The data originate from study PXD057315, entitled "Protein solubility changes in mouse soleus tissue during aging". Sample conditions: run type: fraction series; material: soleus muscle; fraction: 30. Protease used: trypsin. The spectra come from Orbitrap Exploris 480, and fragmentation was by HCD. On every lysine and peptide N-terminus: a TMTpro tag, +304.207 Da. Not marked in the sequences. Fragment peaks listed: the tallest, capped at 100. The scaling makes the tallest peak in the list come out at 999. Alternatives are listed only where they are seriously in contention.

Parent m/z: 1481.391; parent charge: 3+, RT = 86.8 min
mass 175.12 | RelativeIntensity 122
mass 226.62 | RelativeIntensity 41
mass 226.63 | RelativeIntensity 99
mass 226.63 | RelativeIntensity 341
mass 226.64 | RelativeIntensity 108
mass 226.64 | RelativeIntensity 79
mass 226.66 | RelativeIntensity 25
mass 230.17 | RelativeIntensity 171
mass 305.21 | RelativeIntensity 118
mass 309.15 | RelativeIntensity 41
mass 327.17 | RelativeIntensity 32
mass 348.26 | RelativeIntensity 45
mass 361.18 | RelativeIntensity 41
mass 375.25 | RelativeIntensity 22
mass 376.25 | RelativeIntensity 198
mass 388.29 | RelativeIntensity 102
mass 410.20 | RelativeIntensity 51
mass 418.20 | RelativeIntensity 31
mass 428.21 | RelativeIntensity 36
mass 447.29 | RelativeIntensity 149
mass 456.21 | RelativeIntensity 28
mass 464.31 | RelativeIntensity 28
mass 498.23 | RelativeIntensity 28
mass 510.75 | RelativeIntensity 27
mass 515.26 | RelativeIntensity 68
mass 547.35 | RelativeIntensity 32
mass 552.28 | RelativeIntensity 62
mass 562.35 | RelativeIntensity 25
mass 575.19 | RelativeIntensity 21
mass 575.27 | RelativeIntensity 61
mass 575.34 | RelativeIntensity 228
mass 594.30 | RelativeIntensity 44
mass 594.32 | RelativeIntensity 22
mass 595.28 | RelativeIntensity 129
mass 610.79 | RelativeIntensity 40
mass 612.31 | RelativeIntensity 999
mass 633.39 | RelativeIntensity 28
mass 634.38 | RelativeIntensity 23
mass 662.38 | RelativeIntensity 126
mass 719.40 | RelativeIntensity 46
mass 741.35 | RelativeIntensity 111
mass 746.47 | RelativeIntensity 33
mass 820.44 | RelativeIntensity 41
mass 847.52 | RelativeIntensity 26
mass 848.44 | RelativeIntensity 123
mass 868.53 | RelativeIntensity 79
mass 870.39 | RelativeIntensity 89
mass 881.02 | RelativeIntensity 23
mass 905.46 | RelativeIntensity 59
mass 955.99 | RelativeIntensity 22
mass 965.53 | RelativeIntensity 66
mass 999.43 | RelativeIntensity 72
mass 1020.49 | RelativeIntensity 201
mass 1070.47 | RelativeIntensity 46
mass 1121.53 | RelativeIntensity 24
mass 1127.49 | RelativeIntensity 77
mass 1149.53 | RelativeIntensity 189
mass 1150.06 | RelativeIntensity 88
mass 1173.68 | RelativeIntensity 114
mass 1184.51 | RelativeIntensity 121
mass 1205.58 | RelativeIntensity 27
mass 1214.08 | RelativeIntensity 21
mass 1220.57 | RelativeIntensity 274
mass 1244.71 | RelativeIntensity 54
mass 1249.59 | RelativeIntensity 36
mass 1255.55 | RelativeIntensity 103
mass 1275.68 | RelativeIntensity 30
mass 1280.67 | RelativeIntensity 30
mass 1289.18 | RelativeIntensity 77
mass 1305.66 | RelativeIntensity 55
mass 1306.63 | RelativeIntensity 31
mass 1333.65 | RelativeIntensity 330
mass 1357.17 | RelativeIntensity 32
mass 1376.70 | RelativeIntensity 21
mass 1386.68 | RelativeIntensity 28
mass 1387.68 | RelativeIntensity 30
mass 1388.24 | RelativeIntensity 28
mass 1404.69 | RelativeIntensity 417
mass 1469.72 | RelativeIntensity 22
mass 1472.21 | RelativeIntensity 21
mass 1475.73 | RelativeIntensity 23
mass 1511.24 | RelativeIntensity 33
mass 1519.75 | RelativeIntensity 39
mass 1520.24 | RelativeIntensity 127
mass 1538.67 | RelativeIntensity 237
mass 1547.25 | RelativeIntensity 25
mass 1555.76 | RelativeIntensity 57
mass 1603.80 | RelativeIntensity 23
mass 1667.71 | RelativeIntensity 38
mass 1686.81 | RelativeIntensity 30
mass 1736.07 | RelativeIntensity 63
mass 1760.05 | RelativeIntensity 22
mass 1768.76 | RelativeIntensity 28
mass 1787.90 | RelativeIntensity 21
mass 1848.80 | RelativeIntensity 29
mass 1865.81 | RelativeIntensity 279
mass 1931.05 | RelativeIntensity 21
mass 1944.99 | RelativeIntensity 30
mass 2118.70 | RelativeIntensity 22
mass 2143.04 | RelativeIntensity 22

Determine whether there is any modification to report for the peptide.
No, none to report.

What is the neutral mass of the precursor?
The neutral mass is 4441.151 Da, from (m/z − 1.00728) × 3.

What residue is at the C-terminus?
The residue is arginine (R).

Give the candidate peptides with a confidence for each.
1. AAQSGEGDEALAPTQTLAEKPTEGPEAGGAEEEPPGGER (confidence 0.99)

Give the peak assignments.
| m/z | ion |
|---|---|
| 175.12 | y1 |
| 361.18 | y3 |
| 418.20 | y4 |
| 515.26 | y5 |
| 612.31 | y6 |
| 741.35 | y7 |
| 870.39 | y8 |
| 999.43 | y9 |
| 1070.47 | y10 |
| 1127.49 | y11 |
| 1184.51 | y12 |
| 1255.55 | y13 |
| 1538.67 | y16 |
| 1667.71 | y17 |
| 1768.76 | y18 |
| 1865.81 | y19 |
| 1214.08 | y21(2+) |
| 1249.59 | y22(2+) |
| 1519.75 | y27(2+) |
| 376.25 | b1 |
| 447.29 | b2 |
| 575.34 | b3 |
| 662.38 | b4 |
| 719.40 | b5 |
| 848.44 | b6 |
| 905.46 | b7 |
| 1020.49 | b8 |
| 1149.53 | b9 |
| 1220.57 | b10 |
| 1333.65 | b11 |
| 1404.69 | b12 |
| 1944.99 | b17 |
| 1289.18 | b20(2+) |
| 1388.24 | b22(2+) |
| 498.23 | y5-17 |
| 594.30 | y6-18 |
| 595.28 | y6-17 |
| 1511.24 | y27-17(2+) |
| 1386.68 | b12-18 |
| 1280.67 | b20-17(2+) |
| 348.26 | a1 |
| 547.35 | a3 |
| 634.38 | a4 |
| 820.44 | a6 |
| 1121.53 | a9 |
| 1305.66 | a11 |
| 1376.70 | a12 |
| 309.15 | internal-PPGG |
| 327.17 | internal-PTQ |
| 428.21 | internal-PTQT |
| 562.35 | internal-EK |
| 633.39 | internal-AEK |
| 746.47 | internal-LAEK |
| 305.21 | whole tag |
| 1387.68 | b12-18 isotope |
| 1520.24 | y27(2+) isotope |

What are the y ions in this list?
y1, y3, y4, y5, y6, y7, y8, y9, y10, y11, y12, y13, y16, y17, y18, y19, y21, y22 and y27.

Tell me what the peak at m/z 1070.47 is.
Peak m/z 1070.47 -> y10: the last 10 residues (AEEEPPGGER), charge 1+.

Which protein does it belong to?
STE20-like serine/threonine-protein kinase (Slk, O54988), residues 563 to 601.